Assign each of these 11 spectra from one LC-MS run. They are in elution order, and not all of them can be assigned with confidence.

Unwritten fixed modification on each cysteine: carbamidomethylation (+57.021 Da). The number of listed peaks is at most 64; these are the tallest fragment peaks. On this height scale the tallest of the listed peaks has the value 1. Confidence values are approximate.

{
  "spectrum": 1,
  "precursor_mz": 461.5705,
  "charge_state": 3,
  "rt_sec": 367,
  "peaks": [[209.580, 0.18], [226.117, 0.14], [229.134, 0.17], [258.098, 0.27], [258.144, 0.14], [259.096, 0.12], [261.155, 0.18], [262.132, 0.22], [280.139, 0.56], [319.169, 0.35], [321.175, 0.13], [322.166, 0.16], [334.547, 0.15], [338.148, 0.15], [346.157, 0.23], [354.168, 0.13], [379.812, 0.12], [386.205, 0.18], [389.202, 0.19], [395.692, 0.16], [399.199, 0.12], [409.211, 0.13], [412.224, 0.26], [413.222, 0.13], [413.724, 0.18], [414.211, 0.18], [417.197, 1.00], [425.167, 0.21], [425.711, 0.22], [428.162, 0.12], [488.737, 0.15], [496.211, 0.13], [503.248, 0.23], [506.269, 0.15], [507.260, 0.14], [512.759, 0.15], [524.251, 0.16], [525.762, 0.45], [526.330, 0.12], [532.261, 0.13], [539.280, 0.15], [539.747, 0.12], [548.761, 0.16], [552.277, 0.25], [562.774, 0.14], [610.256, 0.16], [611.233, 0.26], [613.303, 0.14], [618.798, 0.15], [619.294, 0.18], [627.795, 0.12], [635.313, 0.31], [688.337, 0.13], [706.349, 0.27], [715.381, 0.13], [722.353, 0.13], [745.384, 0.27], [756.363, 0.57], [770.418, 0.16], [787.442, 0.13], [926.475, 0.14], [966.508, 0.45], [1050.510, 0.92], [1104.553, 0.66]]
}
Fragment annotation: {"261.155": "y2 +NK", "756.363": "y7", "966.508": "y9 +PI", "552.277": "y10++ +H", "414.211": "y11+++ +H", "280.139": "b3 +AAH", "417.197": "b4 +H", "618.798": "b12++", "262.132": "b3-H2O", "389.202": "a4", "506.269": "int PISHA", "635.313": "int PISHAE", "619.294": "b12++ isotope"}
Sequence: AAHHPISHAEANK - 0.90
PTMs: none

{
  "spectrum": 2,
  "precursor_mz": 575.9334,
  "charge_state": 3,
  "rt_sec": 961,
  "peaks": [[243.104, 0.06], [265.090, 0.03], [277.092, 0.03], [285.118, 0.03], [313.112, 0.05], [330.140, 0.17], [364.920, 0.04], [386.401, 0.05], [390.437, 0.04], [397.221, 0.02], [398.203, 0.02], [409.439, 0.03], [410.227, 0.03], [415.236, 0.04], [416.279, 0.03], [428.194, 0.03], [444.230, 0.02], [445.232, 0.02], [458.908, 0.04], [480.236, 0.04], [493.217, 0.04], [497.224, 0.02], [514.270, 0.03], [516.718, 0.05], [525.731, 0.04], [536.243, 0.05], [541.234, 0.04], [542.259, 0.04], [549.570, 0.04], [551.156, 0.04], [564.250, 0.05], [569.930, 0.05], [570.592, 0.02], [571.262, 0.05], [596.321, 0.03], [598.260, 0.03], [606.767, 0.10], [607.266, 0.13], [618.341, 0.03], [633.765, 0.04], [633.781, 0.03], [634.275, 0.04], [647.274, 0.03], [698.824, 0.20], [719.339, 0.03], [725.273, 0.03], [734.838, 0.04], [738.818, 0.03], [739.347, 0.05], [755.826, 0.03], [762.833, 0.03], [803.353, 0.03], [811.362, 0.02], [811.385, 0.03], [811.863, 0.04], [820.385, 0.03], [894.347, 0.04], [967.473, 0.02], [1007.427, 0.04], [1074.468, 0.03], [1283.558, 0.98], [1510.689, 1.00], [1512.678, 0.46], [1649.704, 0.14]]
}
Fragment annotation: {"725.273": "y5", "606.767": "y9++", "1283.558": "y10 +A", "698.824": "y11++ +I", "1510.689": "y12 +N", "330.140": "b3 +SQN", "514.270": "b5 +IA", "516.718": "y8-NH3++", "598.260": "y9-NH3++", "633.765": "y10-NH3++", "811.362": "y13-NH3++", "313.112": "b3-NH3", "569.930": "p-H2O+++", "551.156": "int CETC", "607.266": "y9++ isotope", "811.863": "y13-NH3++ isotope"}
Sequence: SQNIAYRPACETCR - 0.90
PTMs: only the fixed ones

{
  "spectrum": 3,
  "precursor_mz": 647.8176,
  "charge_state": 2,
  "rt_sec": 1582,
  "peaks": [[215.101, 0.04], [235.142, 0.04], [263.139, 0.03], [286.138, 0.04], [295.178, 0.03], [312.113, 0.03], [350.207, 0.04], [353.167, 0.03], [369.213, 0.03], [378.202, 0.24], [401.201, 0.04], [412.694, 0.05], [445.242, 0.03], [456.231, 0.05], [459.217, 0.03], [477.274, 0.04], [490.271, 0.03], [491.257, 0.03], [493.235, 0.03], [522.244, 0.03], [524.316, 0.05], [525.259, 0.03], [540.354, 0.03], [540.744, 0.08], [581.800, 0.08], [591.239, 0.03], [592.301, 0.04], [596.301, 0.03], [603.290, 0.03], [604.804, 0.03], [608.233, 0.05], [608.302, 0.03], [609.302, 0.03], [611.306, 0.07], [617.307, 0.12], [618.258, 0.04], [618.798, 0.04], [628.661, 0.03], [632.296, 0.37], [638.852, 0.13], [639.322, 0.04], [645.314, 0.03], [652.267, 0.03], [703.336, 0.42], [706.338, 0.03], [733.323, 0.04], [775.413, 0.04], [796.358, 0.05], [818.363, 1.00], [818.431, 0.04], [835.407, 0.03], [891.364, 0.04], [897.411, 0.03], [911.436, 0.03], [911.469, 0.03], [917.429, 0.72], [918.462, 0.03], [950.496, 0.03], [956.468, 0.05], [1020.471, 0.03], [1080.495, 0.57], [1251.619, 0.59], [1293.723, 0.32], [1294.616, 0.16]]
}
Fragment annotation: {"632.296": "y6", "703.336": "y7 +A", "818.363": "y8 +D", "917.429": "y9 +V", "459.217": "y9++", "1080.495": "y10 +Y", "540.744": "y10++", "378.202": "b3 +TLY", "477.274": "b4 +V", "592.301": "b5 +D", "645.314": "b6-H2O", "350.207": "a3", "215.101": "int VD", "235.142": "int YV-CO", "263.139": "int YV", "286.138": "int VDA"}
Sequence: TLYVDAGEDGVR - 0.90
PTMs: none

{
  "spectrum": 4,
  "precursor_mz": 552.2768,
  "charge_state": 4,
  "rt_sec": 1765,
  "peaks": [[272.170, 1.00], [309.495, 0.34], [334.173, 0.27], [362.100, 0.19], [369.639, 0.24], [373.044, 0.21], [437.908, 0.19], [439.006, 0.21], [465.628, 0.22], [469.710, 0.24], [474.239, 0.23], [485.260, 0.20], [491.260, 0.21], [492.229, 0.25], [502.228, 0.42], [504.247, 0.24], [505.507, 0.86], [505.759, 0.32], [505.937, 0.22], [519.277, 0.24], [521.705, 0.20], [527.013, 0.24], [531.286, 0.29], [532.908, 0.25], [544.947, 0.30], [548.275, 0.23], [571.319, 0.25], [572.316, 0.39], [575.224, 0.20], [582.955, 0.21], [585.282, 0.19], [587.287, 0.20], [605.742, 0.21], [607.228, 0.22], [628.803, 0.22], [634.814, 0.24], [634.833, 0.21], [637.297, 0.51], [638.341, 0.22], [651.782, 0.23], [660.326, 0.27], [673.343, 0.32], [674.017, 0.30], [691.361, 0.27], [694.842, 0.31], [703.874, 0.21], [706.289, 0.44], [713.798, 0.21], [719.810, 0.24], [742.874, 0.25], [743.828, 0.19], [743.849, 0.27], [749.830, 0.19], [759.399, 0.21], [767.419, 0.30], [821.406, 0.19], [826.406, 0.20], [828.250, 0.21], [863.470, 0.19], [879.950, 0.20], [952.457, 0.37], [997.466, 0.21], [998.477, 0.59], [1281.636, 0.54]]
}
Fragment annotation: {"272.170": "y2 +PR", "502.228": "y4 +DD", "585.282": "y10++", "634.814": "y11++ +V", "691.361": "y12++ +L", "673.343": "y17+++", "527.013": "y18++++ +S", "548.275": "b5", "821.406": "y14-NH3++", "952.457": "y16-NH3++"}
Sequence: TSPYVNYLVGRPDNKDDPR - 0.90
PTMs: none

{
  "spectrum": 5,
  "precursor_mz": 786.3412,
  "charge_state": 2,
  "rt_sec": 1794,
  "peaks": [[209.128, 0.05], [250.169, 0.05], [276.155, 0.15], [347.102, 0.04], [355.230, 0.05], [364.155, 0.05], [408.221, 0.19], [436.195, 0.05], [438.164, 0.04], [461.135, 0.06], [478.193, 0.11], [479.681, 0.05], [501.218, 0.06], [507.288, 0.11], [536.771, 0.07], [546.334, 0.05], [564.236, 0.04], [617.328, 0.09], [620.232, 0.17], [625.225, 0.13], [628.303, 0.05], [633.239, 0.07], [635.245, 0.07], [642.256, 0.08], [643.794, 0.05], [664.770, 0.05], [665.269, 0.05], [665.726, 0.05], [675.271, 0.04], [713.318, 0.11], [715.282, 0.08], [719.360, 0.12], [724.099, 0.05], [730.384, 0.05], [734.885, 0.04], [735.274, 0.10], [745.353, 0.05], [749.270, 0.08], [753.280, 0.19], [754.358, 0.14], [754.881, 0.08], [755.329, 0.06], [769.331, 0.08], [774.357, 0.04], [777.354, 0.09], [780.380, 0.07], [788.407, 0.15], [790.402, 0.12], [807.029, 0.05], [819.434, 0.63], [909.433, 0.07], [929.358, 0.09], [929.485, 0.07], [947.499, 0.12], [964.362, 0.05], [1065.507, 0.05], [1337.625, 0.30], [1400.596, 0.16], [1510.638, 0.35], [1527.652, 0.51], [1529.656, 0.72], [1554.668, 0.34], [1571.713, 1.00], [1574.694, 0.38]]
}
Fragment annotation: {"719.360": "y7", "790.402": "y8 +A", "635.245": "b5", "713.318": "y13-NH3++", "777.354": "p-H2O++"}
Sequence: ESMTWM(ox)ATEGGVTR - 0.50; alternatively ESM(ox)TWMATEGGVTR - 0.10; alternatively anything else - 0.40
The fragments leave the site open.
Probable co-eluting peptide: FSQDM(ox)QPTNVFGGK [z=2] - y4 408.221, b4 478.193, b5 625.225, y8 819.434, y9 947.499

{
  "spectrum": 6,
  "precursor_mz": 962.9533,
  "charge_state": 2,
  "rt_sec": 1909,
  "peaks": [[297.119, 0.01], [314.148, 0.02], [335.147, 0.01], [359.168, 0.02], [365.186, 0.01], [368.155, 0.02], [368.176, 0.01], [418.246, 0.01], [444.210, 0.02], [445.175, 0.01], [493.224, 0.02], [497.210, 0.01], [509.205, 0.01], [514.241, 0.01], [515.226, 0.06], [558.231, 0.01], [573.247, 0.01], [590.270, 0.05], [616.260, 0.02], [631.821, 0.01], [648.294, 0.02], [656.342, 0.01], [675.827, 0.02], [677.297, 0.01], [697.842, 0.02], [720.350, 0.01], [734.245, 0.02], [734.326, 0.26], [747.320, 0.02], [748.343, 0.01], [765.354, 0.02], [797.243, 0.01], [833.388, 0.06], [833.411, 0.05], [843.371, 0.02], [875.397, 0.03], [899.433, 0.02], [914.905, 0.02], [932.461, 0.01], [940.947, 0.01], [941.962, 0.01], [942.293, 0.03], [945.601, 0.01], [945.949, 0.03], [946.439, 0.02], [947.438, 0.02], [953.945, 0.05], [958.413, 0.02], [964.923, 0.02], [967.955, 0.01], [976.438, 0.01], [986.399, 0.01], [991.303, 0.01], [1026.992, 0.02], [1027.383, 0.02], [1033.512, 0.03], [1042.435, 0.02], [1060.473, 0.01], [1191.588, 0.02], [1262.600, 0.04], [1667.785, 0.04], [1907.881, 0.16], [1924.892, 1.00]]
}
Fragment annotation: {"335.147": "y2 +CR", "493.224": "y4 +AS", "590.270": "y5 +P", "677.297": "y6 +S", "734.326": "y7 +G", "833.388": "y8 +V", "932.461": "y9 +V", "1033.512": "y10 +T", "1262.600": "y12 +TQ", "631.821": "y12++", "314.148": "b3 +QQG", "1191.588": "b11", "573.247": "y5-NH3", "297.119": "b3-NH3", "368.155": "b4-NH3", "514.241": "b5-H2O", "515.226": "b5-NH3", "747.320": "b7-NH3", "976.438": "b9-NH3", "953.945": "p-H2O++", "1924.892": "p"}
Sequence: QQGAFMTQTVVGSPASCR - 0.99
PTMs: only the fixed ones

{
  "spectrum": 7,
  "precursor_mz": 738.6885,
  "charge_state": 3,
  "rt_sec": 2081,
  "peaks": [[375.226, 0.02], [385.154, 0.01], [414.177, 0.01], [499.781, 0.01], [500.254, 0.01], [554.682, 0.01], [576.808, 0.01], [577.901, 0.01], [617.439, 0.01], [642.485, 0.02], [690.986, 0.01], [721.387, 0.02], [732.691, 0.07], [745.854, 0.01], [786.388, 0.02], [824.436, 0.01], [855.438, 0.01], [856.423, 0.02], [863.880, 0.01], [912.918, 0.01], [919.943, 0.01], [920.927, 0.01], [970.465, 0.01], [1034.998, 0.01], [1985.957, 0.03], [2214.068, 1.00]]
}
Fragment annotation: {"375.226": "y3 +VEK", "499.781": "y9++", "721.387": "y13++", "855.438": "y15++ +HM", "919.943": "y16++ +E", "1985.957": "y17 +F", "863.880": "b15++", "732.691": "p-H2O+++", "2214.068": "p"}
Sequence: EVFEHMWAGEGRPAEIVEK - 0.90
PTMs: none

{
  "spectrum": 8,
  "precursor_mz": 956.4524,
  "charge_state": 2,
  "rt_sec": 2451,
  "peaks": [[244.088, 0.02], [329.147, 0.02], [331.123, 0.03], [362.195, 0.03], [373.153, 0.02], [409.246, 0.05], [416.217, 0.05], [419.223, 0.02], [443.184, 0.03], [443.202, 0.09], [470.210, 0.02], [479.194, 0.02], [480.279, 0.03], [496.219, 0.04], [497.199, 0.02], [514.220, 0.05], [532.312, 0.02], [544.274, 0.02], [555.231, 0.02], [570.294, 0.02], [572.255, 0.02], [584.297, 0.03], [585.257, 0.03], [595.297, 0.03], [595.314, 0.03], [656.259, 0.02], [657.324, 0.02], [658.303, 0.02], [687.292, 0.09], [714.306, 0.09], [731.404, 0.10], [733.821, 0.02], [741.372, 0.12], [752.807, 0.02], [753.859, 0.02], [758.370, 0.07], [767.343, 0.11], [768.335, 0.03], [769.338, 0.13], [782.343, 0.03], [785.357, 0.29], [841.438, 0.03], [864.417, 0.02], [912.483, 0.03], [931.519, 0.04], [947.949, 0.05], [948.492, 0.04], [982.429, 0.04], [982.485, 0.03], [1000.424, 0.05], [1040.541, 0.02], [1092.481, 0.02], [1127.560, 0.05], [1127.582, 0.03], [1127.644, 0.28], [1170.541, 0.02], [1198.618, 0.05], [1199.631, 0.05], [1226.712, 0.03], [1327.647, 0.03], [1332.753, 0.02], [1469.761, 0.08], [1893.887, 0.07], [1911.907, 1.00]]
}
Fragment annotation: {"409.246": "y3 +YVK", "480.279": "y4 +A", "595.314": "y5 +D", "841.438": "y7 +VF", "912.483": "y8 +A", "1040.541": "y9 +Q", "1127.582": "y10 +S", "1198.618": "y11 +A", "1327.647": "y12 +E", "443.184": "b5", "514.220": "b6 +A", "585.257": "b7 +A", "714.306": "b8 +E", "785.357": "b9 +A", "1000.424": "b11 +SQ", "1170.541": "b13 +AV", "496.219": "b6-H2O", "497.199": "b6-NH3", "767.343": "b9-H2O", "982.429": "b11-H2O", "947.949": "p-NH3++", "1911.907": "p", "329.147": "int GEAA", "1199.631": "y11 isotope"}
Sequence: GQGEAAAEASQAVFDAYVK - 0.99
PTMs: none
Probable co-eluting peptide: SENLQDVPVSIQALGSQK [z=2] - b3 331.123, y4 419.223, y5 532.312, b6 687.292, y7 731.404, y9 931.519, b9 982.485, y11 1127.644, y12 1226.712

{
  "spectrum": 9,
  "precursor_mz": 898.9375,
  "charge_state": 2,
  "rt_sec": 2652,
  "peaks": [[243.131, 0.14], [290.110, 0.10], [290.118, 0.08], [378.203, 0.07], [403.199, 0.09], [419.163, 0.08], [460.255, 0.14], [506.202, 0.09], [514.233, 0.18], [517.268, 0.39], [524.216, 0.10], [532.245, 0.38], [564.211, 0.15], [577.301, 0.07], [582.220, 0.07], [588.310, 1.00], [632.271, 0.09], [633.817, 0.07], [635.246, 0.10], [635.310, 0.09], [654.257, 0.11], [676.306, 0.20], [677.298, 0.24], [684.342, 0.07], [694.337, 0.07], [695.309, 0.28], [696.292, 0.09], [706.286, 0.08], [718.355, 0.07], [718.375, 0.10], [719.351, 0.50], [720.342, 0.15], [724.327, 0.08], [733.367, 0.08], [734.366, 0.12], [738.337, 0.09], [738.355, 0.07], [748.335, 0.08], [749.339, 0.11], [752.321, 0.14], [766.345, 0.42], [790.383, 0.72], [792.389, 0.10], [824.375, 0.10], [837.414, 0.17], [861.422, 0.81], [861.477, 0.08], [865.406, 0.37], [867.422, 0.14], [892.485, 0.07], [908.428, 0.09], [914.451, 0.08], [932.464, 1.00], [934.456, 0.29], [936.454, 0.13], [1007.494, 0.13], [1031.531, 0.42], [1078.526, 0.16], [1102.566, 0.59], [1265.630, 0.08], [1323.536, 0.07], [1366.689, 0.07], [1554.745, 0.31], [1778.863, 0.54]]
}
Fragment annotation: {"460.255": "y4", "517.268": "y5 +G", "588.310": "y6 +A", "719.351": "y7 +M", "790.383": "y8 +A", "861.422": "y9 +A", "932.464": "y10 +A", "1031.531": "y11 +V", "1102.566": "y12 +A", "1265.630": "y13 +Y", "1366.689": "y14 +T", "1554.745": "y16 +MG", "243.131": "b2 +IE", "532.245": "b5 +MGT", "695.309": "b6 +Y", "766.345": "b7 +A", "865.406": "b8 +V", "936.454": "b9 +A", "1007.494": "b10 +A", "1078.526": "b11 +A", "914.451": "y10-H2O", "514.233": "b5-H2O", "677.298": "b6-H2O", "748.335": "b7-H2O", "837.414": "a8", "290.118": "int MGT", "419.163": "int EMGT"}
Sequence: IEMGTYAVAAAMAGGEVR - 0.99
PTMs: none

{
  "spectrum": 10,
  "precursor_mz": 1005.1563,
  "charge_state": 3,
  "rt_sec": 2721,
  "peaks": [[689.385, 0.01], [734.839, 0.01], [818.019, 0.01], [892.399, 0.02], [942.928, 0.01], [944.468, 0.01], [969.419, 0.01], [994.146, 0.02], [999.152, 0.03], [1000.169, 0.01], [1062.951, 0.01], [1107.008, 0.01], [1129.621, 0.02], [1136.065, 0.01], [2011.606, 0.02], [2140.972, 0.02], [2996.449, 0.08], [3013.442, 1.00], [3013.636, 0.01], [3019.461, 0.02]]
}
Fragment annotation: {"689.385": "y7", "1129.621": "y12", "734.839": "b12++", "892.399": "b15++ +DEA", "942.928": "b16++ +T", "2140.972": "b19 +ANA", "969.419": "b17-H2O++", "999.152": "p-H2O+++", "3013.442": "p"}
Sequence: QCLLNDNRNPGWDEATANAALTEALGAK - 0.60; alternatively anything else - 0.40

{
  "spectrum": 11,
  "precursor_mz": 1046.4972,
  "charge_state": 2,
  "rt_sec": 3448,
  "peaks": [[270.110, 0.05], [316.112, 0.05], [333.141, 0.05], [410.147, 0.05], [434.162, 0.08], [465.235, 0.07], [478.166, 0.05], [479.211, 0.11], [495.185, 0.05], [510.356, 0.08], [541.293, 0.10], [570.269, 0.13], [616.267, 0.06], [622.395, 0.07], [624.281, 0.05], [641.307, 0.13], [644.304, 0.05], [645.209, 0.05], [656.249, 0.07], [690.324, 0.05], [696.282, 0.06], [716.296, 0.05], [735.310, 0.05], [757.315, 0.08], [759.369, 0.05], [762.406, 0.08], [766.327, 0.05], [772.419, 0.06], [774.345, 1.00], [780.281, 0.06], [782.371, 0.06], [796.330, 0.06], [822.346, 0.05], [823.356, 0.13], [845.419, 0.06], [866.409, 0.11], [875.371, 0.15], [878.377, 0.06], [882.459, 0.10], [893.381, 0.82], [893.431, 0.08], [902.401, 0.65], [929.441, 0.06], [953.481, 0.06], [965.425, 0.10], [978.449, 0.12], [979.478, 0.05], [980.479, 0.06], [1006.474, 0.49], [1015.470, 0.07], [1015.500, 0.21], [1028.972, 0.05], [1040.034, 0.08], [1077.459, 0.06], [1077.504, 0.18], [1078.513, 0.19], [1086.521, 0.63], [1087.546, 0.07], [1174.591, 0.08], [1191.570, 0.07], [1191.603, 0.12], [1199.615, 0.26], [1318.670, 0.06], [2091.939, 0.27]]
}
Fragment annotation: {"333.141": "y3 +QAD", "774.345": "y7", "902.401": "y8 +Q", "1015.500": "y9 +L", "1086.521": "y10 +A", "1199.615": "y11 +I", "316.112": "b3 +ADE", "893.381": "b8", "1006.474": "b9 +I", "1077.504": "b10 +A", "1318.670": "b12 +LQ", "757.315": "y7-NH3", "875.371": "b8-H2O", "479.211": "int YSDL", "570.269": "int PVMNQ", "641.307": "int PVMNQA", "1078.513": "b10 isotope"}
Sequence: ADEYSDLVIALQPVMNQAD - 0.90
PTMs: none

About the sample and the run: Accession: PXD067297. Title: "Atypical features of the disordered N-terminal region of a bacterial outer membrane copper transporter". Taxonomy: Caulobacter vibrioides NA1000. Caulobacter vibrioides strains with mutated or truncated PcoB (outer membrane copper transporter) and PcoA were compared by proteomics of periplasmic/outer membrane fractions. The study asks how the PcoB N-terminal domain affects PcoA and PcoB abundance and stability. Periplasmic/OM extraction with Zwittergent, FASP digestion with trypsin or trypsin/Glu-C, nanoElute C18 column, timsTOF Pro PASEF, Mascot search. Sample conditions: strain: NA1000; medium: PYE. Proteins were subjected to digestion with trypsin. The mass spectrometer used for acquisition was timsTOF Pro.